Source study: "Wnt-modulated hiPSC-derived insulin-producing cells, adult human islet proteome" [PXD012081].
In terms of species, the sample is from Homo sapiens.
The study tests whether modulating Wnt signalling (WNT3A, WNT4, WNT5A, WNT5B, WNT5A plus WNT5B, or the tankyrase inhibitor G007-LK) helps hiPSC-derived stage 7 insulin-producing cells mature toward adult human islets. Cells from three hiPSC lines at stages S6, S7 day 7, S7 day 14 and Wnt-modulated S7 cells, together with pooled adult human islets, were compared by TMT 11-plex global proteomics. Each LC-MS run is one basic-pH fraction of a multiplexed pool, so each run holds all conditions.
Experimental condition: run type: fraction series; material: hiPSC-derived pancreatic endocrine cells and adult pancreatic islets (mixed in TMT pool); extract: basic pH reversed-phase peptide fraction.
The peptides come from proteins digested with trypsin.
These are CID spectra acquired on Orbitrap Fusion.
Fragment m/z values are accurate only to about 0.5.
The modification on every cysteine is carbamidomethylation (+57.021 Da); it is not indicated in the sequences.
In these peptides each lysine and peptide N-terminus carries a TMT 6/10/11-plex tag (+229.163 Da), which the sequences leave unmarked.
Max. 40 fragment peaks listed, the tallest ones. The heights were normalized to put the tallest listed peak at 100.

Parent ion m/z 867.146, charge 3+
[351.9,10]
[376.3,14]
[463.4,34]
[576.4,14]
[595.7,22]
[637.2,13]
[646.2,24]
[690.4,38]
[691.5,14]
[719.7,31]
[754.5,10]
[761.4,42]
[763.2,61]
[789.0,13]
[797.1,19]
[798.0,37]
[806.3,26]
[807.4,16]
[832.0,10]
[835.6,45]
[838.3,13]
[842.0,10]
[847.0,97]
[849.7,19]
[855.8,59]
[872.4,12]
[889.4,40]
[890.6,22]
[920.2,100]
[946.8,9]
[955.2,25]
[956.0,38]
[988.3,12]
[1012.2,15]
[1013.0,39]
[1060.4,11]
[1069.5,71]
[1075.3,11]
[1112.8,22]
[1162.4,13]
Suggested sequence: KDTEAGETFSSVQANLSK [near certain]
Calculated monoisotopic mass: 2598.4109 Da; Matched intensity: 64%; Backbone bonds with an ion: 11 of 17; From protein: Replication factor C subunit 1 (RFC1, P35251); Neutral mass: 2598.416 Da
Peak labels:
[351.9,10] <b2(2+)>
[376.3,14] <y1>
[463.4,34] <y2>
[576.4,14] <y3>
[595.7,22] <b7(2+)>
[637.2,13] <unknown>
[646.2,24] <unknown>
[690.4,38] <y4>
[691.5,14] <y4 iso1>
[719.7,31] <b9(2+)>
[754.5,10] <unknown>
[761.4,42] <y5>
[763.2,61] <b10(2+)>
[789.0,13] <unknown>
[797.1,19] <unknown>
[798.0,37] <unknown>
[806.3,26] <b11(2+)>
[807.4,16] <unknown>
[832.0,10] <unknown>
[835.6,45] <unknown>
[838.3,13] <unknown>
[842.0,10] <unknown>
[847.0,97] <b12-H2O(2+)>
[849.7,19] <unknown>
[855.8,59] <b12(2+)>
[872.4,12] <unknown>
[889.4,40] <y6>
[890.6,22] <unknown>
[920.2,100] <b13(2+)>
[946.8,9] <b14-H2O(2+)>
[955.2,25] <unknown>
[956.0,38] <unknown>
[988.3,12] <y7>
[1012.2,15] <unknown>
[1013.0,39] <unknown>
[1060.4,11] <b6 or b16-H2O(2+)>
[1069.5,71] <b16(2+)>
[1075.3,11] <unknown>
[1112.8,22] <b17(2+)>
[1162.4,13] <unknown>